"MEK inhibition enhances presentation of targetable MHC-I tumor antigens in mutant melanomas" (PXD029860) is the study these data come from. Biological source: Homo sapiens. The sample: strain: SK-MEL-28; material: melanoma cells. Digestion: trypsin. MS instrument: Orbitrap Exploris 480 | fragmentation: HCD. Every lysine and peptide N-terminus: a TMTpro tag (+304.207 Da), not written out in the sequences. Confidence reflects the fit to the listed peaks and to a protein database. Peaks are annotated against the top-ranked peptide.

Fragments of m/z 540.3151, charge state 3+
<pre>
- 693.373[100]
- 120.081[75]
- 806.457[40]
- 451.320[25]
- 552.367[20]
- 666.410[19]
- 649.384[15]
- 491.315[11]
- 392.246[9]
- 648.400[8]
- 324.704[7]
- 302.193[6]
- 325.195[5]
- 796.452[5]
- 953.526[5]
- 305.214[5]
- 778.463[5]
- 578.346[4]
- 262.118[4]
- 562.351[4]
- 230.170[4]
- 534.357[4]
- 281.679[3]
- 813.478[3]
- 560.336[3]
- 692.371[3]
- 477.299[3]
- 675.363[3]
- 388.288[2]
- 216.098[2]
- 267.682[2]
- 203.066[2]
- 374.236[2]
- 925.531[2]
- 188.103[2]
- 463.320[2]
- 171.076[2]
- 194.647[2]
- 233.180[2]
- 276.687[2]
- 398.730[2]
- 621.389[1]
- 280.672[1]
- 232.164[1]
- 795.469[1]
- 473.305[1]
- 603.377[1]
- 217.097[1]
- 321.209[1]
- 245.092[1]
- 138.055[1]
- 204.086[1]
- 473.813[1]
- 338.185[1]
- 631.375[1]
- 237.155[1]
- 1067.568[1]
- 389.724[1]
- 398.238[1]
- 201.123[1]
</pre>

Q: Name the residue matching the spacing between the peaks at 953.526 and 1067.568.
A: A residue mass of 114.043, that of asparagine (N), matches the observed gap of 114.042.

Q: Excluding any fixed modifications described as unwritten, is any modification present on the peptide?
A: No.

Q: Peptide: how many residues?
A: 9 residues in total.

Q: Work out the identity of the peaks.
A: y1 = 451.320 | y2 = 552.367 | y2++ = 276.687 | y3 = 666.410 | y4 = 813.478 | b1 = 392.246 | b2 = 491.315 | b3 = 578.346 | b4 = 693.373 | b5 = 806.457 | b6 = 953.526 | b7 = 1067.568 | y2-H2O = 534.357 | y2-H2O++ = 267.682 | y3-H2O = 648.400 | y3-NH3 = 649.384 | y3-H2O++ = 324.704 | y3-NH3++ = 325.195 | y4-H2O = 795.469 | y4-NH3 = 796.452 | y4-H2O++ = 398.238 | y4-NH3++ = 398.730 | b2-H2O = 473.305 | b3-H2O = 560.336 | b4-H2O = 675.363 | a2 = 463.320 | a5 = 778.463 | a6 = 925.531 | internal NT-CO = 188.103 | internal SD = 203.066 | internal NT = 216.098 | internal FN = 262.118 | imm(F) = 120.081 | intact tag = 305.214

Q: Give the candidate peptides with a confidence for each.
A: SVSDLFNTK (0.99)

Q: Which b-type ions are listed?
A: b1, b2, b3, b4, b5, b6 and b7.

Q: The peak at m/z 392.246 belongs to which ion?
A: m/z 392.246 = b1; the first residue (S), charge 1+.

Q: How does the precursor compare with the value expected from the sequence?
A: From the calculated m/z, 540.3147, an error of +0.7 ppm follows.